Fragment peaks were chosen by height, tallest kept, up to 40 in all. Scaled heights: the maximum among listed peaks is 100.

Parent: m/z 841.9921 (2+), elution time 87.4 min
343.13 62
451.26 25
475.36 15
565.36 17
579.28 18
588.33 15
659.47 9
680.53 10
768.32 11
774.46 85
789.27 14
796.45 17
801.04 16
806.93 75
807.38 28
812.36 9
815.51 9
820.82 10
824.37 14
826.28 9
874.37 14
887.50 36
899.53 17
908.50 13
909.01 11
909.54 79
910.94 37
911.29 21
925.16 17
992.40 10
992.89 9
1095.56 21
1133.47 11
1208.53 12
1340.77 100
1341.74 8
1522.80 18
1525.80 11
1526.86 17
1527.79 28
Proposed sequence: [TMTpro]-GLIADIPQLDPAR
Assignment confidence: secure
Modifications: a TMTpro tag on the N-terminus | Chemical formula: C69[13C]7H128N18[15N]2O22 | Monoisotopic mass: 1681.9688 Da | Precursor mass error: +0.5 ppm | Source protein: acetyl-CoA C-acyltransferase (KY5_7306, A0A291QLH1) | Residues: 36-48 | Neutral mass: 1681.970 Da | Residues whose order the peaks leave open: G1-L2, P7-D10, P11-R13
Assignments:
343.13	y3
475.36	b2
588.33	b3
659.47	b4
774.46	b5
796.45	y7
887.50	b6
909.54	y8
1095.56	y10
1208.53	y11
1340.77	b10
1341.74	b10 13C

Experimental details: The origin of the sample is Streptomyces formicae. Sample details: material: whole-cell biomass; medium: SFM agar; time: 5 days growth. enzyme=trypsin. Mass spectrometer: Orbitrap Eclipse. Fragmentation method: CID. The fragment scans are low resolution (about ±0.5 m/z).